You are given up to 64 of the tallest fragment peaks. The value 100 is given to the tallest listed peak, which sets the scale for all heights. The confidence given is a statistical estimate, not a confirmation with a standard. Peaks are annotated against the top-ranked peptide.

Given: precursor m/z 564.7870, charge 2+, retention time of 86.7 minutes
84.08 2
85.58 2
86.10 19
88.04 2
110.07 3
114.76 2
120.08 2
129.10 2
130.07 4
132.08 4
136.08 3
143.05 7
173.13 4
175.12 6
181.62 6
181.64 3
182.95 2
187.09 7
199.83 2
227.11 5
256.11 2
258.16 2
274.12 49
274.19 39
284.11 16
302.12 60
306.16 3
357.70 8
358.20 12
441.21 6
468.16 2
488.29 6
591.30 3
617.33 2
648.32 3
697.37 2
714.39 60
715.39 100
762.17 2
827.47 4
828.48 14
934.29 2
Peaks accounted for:
y1: 175.12
y2: 274.19
y4: 488.29
y5: 617.33
y6: 714.39
y6^2: 357.70
y7: 827.47
b2: 302.12
b2-H2O: 284.11
a1: 88.04
a2: 274.12
PE internal: 227.11
PEVD internal: 441.21
L/I immonium: 86.10
Shortlist: {"DWIPEVDVR": 0.99}
PTMs: none | Formula: C51H77N13O16 | Explained intensity: 58% | Cleavage: one end was not made by the enzyme | Order taken from the database: D1-W2, V6-D7

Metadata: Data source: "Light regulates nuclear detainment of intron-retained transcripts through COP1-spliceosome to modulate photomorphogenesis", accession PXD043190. Organism of origin: Arabidopsis thaliana. Proteins were proteolysed with trypsin. Peptides were fragmented with HCD and the spectra were recorded on Orbitrap Fusion.